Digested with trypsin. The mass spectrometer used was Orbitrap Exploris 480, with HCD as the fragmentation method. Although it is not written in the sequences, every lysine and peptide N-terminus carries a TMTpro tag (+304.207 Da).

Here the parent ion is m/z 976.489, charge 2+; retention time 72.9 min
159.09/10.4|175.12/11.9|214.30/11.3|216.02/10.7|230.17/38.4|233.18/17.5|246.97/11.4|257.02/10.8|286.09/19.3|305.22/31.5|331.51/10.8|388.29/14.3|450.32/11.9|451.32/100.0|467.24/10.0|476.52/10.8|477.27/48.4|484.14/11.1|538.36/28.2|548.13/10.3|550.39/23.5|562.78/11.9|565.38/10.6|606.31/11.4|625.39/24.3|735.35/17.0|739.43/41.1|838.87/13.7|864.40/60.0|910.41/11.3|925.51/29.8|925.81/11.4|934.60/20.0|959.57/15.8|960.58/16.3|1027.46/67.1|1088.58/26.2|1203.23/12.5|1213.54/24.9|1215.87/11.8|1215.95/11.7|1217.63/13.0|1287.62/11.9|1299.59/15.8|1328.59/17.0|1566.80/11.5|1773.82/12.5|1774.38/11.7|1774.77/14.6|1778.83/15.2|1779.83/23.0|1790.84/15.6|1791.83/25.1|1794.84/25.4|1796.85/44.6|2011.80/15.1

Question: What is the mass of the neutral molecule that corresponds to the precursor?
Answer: 1950.963 Da, the result of (m/z minus 1.00728) times 2.

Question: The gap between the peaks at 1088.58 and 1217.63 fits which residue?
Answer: The distance between the peaks is 129.05, which fits the residue mass of glutamate (E), 129.04.

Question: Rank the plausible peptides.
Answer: GDEEEYWNSSK
Estimated confidence: almost certain, 99%

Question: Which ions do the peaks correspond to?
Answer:
* 451.32 = y1
* 538.36 = y2
* 625.39 = y3
* 739.43 = y4
* 925.51 = y5
* 1088.58 = y6
* 1217.63 = y7
* 477.27 = b2
* 606.31 = b3
* 735.35 = b4
* 864.40 = b5
* 1027.46 = b6
* 1213.54 = b7
* 159.09 = imm(W)
* 305.22 = tag ion

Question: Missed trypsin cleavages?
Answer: No.

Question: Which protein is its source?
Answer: Spermatogenesis-defective protein 39 homolog (Vipas39, Q8BGQ1), residues 6 to 16.

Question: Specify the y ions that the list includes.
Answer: y1, y2, y3, y4, y5, y6 and y7.

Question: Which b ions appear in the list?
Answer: b2, b3, b4, b5, b6 and b7.